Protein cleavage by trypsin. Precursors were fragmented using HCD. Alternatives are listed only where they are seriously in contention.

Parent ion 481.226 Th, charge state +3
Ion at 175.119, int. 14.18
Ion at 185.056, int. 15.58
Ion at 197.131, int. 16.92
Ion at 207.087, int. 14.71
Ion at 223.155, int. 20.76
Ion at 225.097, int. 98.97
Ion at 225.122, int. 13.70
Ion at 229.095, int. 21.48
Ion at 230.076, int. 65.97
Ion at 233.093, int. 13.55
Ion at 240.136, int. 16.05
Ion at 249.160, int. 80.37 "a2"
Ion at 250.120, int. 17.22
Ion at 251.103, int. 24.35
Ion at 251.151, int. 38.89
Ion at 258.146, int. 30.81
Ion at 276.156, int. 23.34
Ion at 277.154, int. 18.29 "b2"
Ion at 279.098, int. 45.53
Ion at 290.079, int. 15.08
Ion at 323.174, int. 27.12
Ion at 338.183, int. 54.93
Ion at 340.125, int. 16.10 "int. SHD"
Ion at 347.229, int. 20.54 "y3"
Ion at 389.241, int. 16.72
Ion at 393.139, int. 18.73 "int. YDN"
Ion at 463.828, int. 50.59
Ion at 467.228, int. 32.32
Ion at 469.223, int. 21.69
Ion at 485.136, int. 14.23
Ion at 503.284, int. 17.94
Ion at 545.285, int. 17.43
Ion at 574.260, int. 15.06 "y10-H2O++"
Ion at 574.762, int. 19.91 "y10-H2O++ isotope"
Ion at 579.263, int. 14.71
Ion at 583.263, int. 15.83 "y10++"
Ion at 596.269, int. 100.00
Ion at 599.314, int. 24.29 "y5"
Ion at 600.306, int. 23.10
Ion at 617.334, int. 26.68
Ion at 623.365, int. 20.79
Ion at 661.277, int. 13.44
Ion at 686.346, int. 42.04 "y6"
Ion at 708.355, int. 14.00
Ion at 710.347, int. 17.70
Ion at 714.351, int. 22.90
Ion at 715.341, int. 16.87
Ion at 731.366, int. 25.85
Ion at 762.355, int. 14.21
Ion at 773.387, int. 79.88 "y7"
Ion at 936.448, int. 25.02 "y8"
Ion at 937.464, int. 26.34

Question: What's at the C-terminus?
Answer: It is lysine (K).

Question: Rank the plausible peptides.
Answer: LYDNYSSHDSLK
Probability correct: 99%
Probably mixed in: SHIEELNNNIEK [z=3] - b2 225.10, y2 276.16, b3 338.18, y3 389.24, b4 467.23, y4 503.28, b5 596.27, y6 731.37